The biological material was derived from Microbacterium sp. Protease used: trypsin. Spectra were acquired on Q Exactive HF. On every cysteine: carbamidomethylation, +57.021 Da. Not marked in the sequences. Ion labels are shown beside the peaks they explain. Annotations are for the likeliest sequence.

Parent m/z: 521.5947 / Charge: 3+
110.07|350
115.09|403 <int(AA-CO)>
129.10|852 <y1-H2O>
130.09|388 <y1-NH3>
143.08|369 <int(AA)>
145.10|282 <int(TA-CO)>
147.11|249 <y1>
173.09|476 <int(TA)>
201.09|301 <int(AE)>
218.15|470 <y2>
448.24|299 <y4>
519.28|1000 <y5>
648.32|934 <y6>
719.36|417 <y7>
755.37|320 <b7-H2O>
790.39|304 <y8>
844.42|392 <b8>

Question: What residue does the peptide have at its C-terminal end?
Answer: Lysine, i.e. K.

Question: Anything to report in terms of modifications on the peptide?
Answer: No modification to report.

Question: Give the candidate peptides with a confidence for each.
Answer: ADDRTLTAAEATEAK (prob. 99%)

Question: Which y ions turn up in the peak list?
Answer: y1, y2, y4, y5, y6, y7 and y8.

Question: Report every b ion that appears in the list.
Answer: b8.